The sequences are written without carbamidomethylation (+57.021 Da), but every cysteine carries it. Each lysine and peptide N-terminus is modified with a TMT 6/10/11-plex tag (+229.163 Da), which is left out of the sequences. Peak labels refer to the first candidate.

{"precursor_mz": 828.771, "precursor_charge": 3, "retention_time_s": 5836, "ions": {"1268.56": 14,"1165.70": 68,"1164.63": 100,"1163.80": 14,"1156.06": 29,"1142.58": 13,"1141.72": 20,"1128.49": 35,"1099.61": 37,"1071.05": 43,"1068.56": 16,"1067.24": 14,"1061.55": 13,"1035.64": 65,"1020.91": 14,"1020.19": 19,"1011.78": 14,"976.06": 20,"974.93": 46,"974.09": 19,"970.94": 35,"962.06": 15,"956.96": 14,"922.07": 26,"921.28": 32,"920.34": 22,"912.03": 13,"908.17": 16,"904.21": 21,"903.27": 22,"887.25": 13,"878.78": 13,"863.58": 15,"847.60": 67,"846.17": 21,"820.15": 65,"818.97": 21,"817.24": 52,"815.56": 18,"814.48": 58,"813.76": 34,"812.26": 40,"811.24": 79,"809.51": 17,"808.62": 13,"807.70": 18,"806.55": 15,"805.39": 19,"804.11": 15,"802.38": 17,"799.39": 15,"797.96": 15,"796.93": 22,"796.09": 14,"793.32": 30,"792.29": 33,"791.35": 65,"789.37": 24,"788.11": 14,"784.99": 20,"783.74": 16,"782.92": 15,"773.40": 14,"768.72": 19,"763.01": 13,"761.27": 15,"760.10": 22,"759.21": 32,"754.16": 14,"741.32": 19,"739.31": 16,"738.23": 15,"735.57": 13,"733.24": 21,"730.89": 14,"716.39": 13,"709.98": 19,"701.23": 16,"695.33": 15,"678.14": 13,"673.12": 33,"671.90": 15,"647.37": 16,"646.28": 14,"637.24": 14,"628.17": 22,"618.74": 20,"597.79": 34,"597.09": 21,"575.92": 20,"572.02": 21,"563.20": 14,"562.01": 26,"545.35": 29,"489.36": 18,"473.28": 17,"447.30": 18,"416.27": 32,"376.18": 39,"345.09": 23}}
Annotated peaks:
- b1+, 345.09
- y3+, 416.27
- b4+, 646.28
- b5-H2O+, 741.32
- b5+, 759.21
- y6+, 791.35
- y6+ isotope, 792.29
- y14++, 820.15
- b14++, 847.60
- y15++, 863.58
- b7+, 903.27
- b15++, 921.28
- y17++ or b16++, 970.94
- y18++, 1020.19
- y19++, 1071.05
- b9+, 1128.49
Match: DTVTISGPQAPVFEFVEQLR and a sodium ion in place of a proton (+21.982 Da), position not fixed by the fragments (90%)
From protein: Fatty acid synthase (FASN, P49327) | Location: 647-666 | Taxon: Homo sapiens

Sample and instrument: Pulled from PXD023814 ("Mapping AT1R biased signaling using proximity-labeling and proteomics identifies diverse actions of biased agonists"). Biological source: Homo sapiens. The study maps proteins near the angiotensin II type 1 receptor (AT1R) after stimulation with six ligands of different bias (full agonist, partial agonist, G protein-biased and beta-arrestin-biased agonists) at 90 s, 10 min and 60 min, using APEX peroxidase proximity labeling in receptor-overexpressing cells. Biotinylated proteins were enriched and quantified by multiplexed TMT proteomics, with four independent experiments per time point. Experimental condition: material: cells (streptavidin-enriched proximity-labeled proteins); genotype: doxycycline-inducible AT1R-APEX overexpression; extract: biotin-streptavidin enrichment; method: TMT multiplexed labeling, Orbitrap. The protease used was trypsin. Tandem mass spectra were obtained by CID. Low-resolution MS/MS; allow 0.5 m/z on fragment masses.